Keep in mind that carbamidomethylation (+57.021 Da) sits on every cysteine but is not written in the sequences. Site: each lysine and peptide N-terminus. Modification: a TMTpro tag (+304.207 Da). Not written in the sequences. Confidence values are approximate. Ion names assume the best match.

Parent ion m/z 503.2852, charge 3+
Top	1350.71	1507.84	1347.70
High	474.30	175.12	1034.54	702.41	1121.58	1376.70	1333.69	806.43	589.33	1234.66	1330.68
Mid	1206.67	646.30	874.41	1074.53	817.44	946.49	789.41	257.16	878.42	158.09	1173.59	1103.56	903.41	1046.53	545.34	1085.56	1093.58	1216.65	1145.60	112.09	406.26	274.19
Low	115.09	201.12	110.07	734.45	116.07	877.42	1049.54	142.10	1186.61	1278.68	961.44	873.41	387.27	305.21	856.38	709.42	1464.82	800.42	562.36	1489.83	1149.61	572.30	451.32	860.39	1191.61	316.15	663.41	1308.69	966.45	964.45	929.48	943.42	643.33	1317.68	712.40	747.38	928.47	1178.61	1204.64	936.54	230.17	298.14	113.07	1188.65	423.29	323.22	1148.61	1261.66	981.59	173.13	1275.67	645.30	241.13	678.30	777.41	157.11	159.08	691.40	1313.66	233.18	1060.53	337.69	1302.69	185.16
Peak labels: 175.12 y1 +R; 274.19 y2 +V; 387.27 y3 +L; 474.30 y4 +S; 589.33 y5 +D; 702.41 y6 +L; 817.44 y7 +D; 946.49 y8 +E; 406.26 b1 +T; 562.36 b2 +R; 691.40 b3 +E; 806.43 b4 +D; 1034.54 b6 +LD; 1121.58 b7 +S; 1234.66 b8 +L; 157.11 y1-H2O; 158.09 y1-NH3; 257.16 y2-NH3; 572.30 y5-NH3; 800.42 y7-NH3; 928.47 y8-H2O; 1085.56 y9-NH3; 545.34 b2-NH3; 337.69 b3-NH3^2; 789.41 b4-NH3; 1103.56 b7-H2O; 1216.65 b8-H2O; 663.41 a3; 1093.58 a7; 1206.67 a8; 1507.84 precursor; 298.14 int(LDS-H2O); 316.15 int(LDS); 112.09 imm. R-NH3; 305.21 tag ion; 929.48 y8-H2O+i
Putative IDs: {"TREDLDSLVR": "confident"}
Mods: only the fixed ones
Formula: C57[13C]7H111N17[15N]2O22
Calculated mass: 1506.8327 Da
Mass error: +0.7 ppm
Explained intensity: 53%
Bonds covered: 9 of 9
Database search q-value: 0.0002
Source protein: L-xylulose reductase (Dcxr, Q920P0)
Position in protein: 40-49
Species: Rattus norvegicus
Precursor neutral mass: 1506.834 Da
Stretches of unproven order: none

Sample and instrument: In terms of species, the sample is from Rattus norvegicus. The sample: material: hippocampus; time: aged (70 weeks old at start); tmt mix: ethanol gavage and water gavage rats; fraction: 16. The protein sample was treated with trypsin for digestion. Spectra from Q Exactive HF.